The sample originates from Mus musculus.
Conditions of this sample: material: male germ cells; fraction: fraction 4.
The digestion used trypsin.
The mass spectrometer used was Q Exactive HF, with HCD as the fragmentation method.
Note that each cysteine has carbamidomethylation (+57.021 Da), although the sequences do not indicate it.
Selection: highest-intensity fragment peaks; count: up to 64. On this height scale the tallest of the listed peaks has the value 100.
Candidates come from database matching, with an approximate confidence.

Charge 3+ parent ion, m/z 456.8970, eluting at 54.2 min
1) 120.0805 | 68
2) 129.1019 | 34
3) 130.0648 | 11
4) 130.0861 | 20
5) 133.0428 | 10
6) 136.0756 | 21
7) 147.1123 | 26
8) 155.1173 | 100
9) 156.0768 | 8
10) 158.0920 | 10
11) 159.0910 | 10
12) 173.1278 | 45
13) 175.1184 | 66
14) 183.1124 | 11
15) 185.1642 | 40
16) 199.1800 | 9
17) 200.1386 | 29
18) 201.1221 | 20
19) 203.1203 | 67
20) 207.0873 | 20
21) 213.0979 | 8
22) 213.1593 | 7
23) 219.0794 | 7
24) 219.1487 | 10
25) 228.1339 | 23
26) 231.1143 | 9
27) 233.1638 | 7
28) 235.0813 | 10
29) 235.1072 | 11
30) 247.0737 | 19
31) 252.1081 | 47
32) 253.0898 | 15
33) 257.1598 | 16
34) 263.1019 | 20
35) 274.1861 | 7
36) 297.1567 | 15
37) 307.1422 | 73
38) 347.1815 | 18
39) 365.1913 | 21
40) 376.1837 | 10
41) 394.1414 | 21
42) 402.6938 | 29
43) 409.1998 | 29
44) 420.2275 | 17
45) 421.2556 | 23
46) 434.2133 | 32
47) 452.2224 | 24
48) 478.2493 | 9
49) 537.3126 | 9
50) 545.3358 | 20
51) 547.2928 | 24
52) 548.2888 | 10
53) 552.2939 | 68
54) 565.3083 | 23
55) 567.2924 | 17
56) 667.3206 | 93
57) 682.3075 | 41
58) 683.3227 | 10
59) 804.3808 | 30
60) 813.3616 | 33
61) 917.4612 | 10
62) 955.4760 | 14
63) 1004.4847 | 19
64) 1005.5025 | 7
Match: HNLSLHDMFVR (prob. 99%)
Formula: C60H93N19O16S
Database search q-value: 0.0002
Source protein: Forkhead box protein M1 (Foxm1, O08696)
Location: 285-295
Species: Mus musculus
Order taken from the database: H1-N2
Matched peaks:
1) 120.0805 | 68 "immonium F"
2) 129.1019 | 34 "?"
3) 130.0648 | 11 "?"
4) 130.0861 | 20 "?"
5) 133.0428 | 10 "?"
6) 136.0756 | 21 "?"
7) 147.1123 | 26 "?"
8) 155.1173 | 100 "?"
9) 156.0768 | 8 "?"
10) 158.0920 | 10 "y1-NH3"
11) 159.0910 | 10 "?"
12) 173.1278 | 45 "internal-LS-CO"
13) 175.1184 | 66 "y1"
14) 183.1124 | 11 "internal-LS-H2O"
15) 185.1642 | 40 "?"
16) 199.1800 | 9 "?"
17) 200.1386 | 29 "internal-NL-CO"
18) 201.1221 | 20 "internal-LS"
19) 203.1203 | 67 "?"
20) 207.0873 | 20 "?"
21) 213.0979 | 8 "?"
22) 213.1593 | 7 "?"
23) 219.0794 | 7 "internal-DM-CO"
24) 219.1487 | 10 "?"
25) 228.1339 | 23 "internal-NL"
26) 231.1143 | 9 "?"
27) 233.1638 | 7 "?"
28) 235.0813 | 10 "b2-NH3"
29) 235.1072 | 11 "?"
30) 247.0737 | 19 "internal-DM"
31) 252.1081 | 47 "b2"
32) 253.0898 | 15 "internal-HD"
33) 257.1598 | 16 "y2-NH3"
34) 263.1019 | 20 "?"
35) 274.1861 | 7 "y2"
36) 297.1567 | 15 "?"
37) 307.1422 | 73 "?"
38) 347.1815 | 18 "b3-H2O"
39) 365.1913 | 21 "b3"
40) 376.1837 | 10 "?"
41) 394.1414 | 21 "internal-DMF"
42) 402.6938 | 29 "y6(2+)"
43) 409.1998 | 29 "b7(2+)"
44) 420.2275 | 17 "?"
45) 421.2556 | 23 "y3"
46) 434.2133 | 32 "b4-H2O"
47) 452.2224 | 24 "b4"
48) 478.2493 | 9 "?"
49) 537.3126 | 9 "a5"
50) 545.3358 | 20 "?"
51) 547.2928 | 24 "b5-H2O"
52) 548.2888 | 10 "?"
53) 552.2939 | 68 "y4"
54) 565.3083 | 23 "b5"
55) 567.2924 | 17 "?"
56) 667.3206 | 93 "y5"
57) 682.3075 | 41 "?"
58) 683.3227 | 10 "?"
59) 804.3808 | 30 "y6"
60) 813.3616 | 33 "?"
61) 917.4612 | 10 "y7"
62) 955.4760 | 14 "?"
63) 1004.4847 | 19 "y8"
64) 1005.5025 | 7 "?"